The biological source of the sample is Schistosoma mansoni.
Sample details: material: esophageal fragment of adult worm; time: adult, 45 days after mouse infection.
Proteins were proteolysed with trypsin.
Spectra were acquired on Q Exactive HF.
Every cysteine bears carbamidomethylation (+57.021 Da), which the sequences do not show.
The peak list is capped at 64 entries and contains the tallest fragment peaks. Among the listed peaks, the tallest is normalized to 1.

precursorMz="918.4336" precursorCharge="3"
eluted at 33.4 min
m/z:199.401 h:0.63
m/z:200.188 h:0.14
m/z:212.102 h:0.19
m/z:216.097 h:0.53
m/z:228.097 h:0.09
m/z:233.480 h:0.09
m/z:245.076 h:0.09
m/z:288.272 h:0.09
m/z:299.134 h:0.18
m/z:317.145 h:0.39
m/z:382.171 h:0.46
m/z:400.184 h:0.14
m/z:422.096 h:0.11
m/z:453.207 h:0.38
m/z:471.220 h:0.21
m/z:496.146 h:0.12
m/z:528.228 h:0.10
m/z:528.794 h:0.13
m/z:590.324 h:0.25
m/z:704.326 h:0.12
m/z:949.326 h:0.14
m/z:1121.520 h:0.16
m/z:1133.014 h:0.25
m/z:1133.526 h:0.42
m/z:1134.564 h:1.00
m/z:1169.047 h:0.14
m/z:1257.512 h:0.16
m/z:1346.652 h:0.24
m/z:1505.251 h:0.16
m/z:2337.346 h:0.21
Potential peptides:
1. SGATTAQSANTCTRPDQSSLENSTIR, 90%
Modifications: only the fixed ones
Bond coverage: 6 of 25
Protein: HECT-type E3 ubiquitin transferase (A0A3Q0KSC8)
Protein positions: 2221-2246
Species: Schistosoma mansoni
Neutral mass: 2752.279 Da
Identified fragments: 1134.564 = y_10, 216.097 = b_3, 317.145 = b_4, 590.324 = y_5, 1346.652 = y_12, 471.220 = b_6-H2O, 299.134 = b_4-H2O, 400.184 = b_5-H2O, 704.326 = b_8